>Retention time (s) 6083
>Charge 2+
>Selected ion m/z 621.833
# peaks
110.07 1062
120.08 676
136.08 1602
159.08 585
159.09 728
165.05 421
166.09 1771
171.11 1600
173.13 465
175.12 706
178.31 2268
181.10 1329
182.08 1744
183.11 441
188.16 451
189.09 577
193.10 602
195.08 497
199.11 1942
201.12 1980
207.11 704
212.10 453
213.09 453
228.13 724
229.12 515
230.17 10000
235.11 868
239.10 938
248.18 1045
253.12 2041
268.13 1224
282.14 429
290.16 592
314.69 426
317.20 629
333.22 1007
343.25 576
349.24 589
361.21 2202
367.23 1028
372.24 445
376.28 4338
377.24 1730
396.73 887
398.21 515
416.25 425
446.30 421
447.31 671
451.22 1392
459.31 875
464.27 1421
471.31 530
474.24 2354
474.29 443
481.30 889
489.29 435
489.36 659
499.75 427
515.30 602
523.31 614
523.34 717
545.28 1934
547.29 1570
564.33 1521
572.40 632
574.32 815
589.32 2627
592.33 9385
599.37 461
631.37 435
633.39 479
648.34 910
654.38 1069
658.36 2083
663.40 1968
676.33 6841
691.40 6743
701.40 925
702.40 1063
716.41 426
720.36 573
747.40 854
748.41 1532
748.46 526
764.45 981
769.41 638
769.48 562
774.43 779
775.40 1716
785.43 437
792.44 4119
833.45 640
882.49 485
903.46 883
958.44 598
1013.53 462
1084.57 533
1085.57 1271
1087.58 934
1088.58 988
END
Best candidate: (tmt)-FSQVTPTSF
Reliability: 99%
Elemental formula: C55[13C]4H88N11[15N]O17; Calculated monoisotopic mass: 1241.6495 Da; Intensity explained: 36%; Bond coverage: 7 of 8; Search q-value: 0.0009; Stretches of unproven order: P6-T7
Identified fragments:
- immonium F, 120.08
- y1+, 166.09
- intact tag, 230.17
- y2-H2O+, 235.11
- y2+, 253.12
- a1+, 349.24
- b1+, 377.24
- y4+, 451.22
- b2+, 464.27
- a3+, 564.33
- b3-H2O+, 574.32
- b3+, 592.33
- a4+, 663.40
- b4+, 691.40
- a5+, 764.45
- b5-H2O+, 774.43
- b5+, 792.44

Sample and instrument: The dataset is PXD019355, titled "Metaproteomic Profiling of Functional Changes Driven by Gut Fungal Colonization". Species: Mus musculus. Recorded for this sample: material: jejunal tissue. Digest: trypsin. These are HCD spectra acquired on Orbitrap Fusion Lumos.